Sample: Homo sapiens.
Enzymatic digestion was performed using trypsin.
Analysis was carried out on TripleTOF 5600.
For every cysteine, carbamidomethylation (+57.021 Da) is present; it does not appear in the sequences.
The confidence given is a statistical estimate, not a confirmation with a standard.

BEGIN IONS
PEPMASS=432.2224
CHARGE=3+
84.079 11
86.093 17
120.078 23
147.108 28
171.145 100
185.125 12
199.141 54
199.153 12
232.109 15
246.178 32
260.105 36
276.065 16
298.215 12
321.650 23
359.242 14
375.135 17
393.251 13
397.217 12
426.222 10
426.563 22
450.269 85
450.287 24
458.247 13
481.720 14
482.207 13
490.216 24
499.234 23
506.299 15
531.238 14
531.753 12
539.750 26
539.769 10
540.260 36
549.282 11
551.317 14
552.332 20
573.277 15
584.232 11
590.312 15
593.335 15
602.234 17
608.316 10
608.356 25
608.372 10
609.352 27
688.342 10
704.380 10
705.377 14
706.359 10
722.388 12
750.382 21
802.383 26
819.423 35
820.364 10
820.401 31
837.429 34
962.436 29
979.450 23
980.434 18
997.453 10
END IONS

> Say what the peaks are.
120.078 -> imm(F), 199.141 -> b(2), 246.178 -> y(2), 298.215 -> b(3), 375.135 -> VCD internal, 393.251 -> y(3), 426.222 -> prec-H2O+++, 450.269 -> y(4), 458.247 -> b(4), 490.216 -> y(9)-H2O++, 539.750 -> y(10)-H2O++, 551.317 -> y(5), 573.277 -> b(5), 704.380 -> y(7)-H2O, 722.388 -> y(7), 997.453 -> y(9)

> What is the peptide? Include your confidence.
VVVCDNGTGFVK [0.99]

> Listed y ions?
y2, y3, y4, y5, y7 and y9.

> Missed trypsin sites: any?
None present.